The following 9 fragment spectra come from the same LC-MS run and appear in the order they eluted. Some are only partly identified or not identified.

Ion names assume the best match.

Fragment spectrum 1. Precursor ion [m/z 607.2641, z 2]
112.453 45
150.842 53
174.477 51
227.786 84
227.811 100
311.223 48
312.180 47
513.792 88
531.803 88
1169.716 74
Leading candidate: no confident match

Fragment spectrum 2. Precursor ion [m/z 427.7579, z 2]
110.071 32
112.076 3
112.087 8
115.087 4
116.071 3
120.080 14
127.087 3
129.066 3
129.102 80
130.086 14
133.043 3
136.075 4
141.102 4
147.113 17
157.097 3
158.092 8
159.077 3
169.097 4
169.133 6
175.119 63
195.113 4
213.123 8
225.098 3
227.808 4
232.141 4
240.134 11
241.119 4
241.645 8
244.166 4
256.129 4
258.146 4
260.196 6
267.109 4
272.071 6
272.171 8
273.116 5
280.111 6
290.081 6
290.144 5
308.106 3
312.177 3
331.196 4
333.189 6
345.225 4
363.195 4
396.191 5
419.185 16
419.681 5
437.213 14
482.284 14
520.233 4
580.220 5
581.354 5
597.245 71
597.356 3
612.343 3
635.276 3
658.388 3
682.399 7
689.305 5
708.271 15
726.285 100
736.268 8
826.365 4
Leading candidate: not identified

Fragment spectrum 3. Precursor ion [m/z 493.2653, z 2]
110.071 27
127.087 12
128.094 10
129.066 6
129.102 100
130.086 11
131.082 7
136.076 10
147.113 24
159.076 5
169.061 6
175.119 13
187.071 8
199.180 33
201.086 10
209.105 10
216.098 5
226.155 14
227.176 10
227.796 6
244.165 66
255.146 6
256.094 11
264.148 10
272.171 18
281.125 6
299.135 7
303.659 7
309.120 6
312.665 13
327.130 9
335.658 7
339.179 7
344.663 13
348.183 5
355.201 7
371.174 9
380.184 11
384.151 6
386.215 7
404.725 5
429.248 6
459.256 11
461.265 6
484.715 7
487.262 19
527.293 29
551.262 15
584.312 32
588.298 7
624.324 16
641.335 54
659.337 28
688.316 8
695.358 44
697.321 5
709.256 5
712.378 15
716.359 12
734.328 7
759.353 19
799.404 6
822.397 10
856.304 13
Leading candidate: no confident match
Part of the spectrum fits: EGSAGGPGTPR/2 at m/z 493.23, with y1 175.119, b2 187.071, y2 272.171, y5 527.293, y6 584.312, y7 641.335, y8 712.378, y9 799.404

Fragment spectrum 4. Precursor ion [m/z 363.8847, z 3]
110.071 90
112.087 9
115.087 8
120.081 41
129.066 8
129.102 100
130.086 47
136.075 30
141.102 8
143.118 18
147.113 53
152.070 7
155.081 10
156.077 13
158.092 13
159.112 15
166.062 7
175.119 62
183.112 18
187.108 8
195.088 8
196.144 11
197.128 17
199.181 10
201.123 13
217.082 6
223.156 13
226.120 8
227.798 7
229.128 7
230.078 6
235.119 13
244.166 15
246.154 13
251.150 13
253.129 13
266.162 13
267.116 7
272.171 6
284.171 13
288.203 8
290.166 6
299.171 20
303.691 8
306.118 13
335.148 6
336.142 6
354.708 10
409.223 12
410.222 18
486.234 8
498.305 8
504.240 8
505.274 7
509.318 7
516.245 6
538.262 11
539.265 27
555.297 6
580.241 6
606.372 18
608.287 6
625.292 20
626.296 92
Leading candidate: no confident match

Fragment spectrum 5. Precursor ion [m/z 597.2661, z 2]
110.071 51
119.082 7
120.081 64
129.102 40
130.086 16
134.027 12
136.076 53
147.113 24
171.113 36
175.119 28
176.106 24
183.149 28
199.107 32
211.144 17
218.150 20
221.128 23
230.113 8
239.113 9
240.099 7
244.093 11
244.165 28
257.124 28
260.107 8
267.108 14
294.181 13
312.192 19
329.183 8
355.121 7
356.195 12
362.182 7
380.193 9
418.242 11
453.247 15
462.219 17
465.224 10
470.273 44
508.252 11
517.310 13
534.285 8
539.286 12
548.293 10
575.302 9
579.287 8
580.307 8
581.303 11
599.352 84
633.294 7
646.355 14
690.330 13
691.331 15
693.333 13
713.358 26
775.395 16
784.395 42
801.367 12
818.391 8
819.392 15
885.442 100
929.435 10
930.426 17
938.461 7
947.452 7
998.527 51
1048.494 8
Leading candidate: unassigned
Part of the spectrum fits: HELQANC(cam)YEEVKDR/3 at m/z 597.60, with y1 175.119, b2 267.108, b3 380.193, y3 418.242, b4 508.252, y4 517.310, b5 579.287, y5 646.355, b6 693.333, y6 775.395, y7 938.461

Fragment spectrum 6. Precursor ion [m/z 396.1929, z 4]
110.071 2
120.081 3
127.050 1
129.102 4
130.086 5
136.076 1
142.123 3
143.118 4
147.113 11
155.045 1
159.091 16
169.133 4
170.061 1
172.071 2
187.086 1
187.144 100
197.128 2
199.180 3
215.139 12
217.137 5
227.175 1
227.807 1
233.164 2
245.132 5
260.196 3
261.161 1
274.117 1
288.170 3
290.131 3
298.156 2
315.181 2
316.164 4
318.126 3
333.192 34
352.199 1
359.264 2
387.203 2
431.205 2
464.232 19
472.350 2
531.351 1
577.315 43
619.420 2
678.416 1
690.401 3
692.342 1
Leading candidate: not identified

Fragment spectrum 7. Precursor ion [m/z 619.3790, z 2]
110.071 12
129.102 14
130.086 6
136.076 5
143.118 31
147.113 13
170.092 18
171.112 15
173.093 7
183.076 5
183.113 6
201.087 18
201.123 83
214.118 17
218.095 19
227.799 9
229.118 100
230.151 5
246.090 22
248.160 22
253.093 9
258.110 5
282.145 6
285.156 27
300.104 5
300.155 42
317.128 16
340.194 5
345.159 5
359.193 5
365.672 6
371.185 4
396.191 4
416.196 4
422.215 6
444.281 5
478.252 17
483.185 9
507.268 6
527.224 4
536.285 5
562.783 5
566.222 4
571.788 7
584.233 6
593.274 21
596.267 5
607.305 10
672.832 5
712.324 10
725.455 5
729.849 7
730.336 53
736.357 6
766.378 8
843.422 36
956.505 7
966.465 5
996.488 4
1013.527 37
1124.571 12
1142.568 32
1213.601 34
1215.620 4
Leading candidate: unassigned
Part of the spectrum fits: VEAVNMAEGIIHDTETK/3 at m/z 619.64, with y1 147.113, b2 229.118, y2 248.160, b3 300.155, y4 478.252, y5 593.274, y6 730.336, y7 843.422, y8 956.505, y9 1013.527, y10 1142.568, y11 1213.601

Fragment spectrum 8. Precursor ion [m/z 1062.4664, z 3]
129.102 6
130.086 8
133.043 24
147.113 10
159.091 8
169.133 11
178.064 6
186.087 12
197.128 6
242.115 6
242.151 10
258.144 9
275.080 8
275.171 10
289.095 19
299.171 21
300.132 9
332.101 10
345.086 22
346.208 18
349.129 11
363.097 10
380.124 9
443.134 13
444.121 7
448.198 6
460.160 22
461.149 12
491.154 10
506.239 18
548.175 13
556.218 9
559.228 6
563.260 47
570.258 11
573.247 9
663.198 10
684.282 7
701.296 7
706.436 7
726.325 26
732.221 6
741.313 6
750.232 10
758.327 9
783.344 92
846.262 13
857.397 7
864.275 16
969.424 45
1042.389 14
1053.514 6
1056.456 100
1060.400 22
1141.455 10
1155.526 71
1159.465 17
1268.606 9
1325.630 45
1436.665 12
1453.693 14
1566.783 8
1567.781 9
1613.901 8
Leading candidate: no peptide assigned

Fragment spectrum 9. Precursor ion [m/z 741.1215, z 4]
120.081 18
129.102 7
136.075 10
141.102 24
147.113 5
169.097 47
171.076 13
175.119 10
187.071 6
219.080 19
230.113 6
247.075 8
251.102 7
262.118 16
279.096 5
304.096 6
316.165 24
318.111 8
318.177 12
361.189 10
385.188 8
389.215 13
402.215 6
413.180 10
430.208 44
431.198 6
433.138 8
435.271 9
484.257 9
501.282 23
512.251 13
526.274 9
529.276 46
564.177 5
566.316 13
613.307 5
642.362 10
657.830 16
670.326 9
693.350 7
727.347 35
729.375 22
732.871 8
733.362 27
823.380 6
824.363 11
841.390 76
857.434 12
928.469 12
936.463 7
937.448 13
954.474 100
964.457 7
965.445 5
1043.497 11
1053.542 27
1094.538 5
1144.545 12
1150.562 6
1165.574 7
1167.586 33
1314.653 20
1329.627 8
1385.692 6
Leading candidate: none found
Part of the spectrum fits: DMGEMVTQGQTDAQYMFLR/3 at m/z 741.00, with y1 175.119, b2 247.075, b3 304.096, b4 433.138, y3 435.271, b5 564.177, y4 566.316, y5 729.375, y6 857.434, y7 928.469, y8 1043.497, y9 1144.545, y11 1329.627

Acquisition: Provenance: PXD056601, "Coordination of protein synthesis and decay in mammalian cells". Sample species: Mus musculus. Cleaved with trypsin. For these measurements the instrument was Orbitrap Exploris 480 and fragmentation was done by HCD.